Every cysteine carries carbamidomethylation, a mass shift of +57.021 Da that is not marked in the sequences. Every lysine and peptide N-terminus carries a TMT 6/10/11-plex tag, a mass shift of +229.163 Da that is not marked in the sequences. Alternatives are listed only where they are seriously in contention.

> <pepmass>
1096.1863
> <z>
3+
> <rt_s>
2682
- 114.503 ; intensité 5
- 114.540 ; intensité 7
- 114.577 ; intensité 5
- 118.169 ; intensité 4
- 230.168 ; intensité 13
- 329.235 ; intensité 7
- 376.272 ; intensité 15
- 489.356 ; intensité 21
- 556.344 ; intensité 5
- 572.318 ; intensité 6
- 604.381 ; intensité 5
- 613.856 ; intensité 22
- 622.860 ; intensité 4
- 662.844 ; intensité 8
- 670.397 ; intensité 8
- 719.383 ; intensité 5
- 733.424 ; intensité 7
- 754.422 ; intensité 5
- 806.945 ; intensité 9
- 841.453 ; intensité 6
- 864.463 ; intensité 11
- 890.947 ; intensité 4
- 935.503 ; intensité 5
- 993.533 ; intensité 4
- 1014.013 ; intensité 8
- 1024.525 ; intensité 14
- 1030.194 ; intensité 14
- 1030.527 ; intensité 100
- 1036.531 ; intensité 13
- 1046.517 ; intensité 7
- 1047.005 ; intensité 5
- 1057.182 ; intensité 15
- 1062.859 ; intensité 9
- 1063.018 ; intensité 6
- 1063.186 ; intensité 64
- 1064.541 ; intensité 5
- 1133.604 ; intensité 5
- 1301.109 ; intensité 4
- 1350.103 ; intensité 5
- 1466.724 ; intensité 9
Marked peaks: 230.168 is whole tag; 329.235 is b1; 376.272 is y1; 489.356 is y2; 556.344 is b6-H3PO4²⁺; 572.318 is b3; 604.381 is y3; 613.856 is b7-H3PO4²⁺; 662.844 is b7²⁺; 670.397 is b8-H3PO4²⁺; 719.383 is b8²⁺; 733.424 is y4; 754.422 is b5-H3PO4; 806.945 is b11-H3PO4²⁺; 864.463 is y5; 935.503 is y6; 1063.186 is parent-H3PO4³⁺; 1350.103 is b20-H3PO4²⁺
First choice: VNELS[Phospho]KDIGSES[Phospho]TEDQAMEDIK picked at isotope +1, 0.50; VNELS[Phospho]KDIGSEST[Phospho]EDQAMEDIK picked at isotope +1, 0.45; VNELS[Phospho]KDIGS[Phospho]ESTEDQAMEDIK picked at isotope +1, 0.05
The site of the modification is ambiguous.
From protein: Alpha-S1-casein (CSN1S1, P02662)
Protein positions: 52-73
Species: Bos taurus
Observed mass: 3285.537 Da (M+1 peak)

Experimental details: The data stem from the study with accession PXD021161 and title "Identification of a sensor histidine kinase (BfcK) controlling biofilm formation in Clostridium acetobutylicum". Sample origin: Clostridium acetobutylicum. Sample conditions: medium: P2 fermentation medium. Proteolytic enzyme: trypsin. Precursors were fragmented using HCD; instrument: Q Exactive.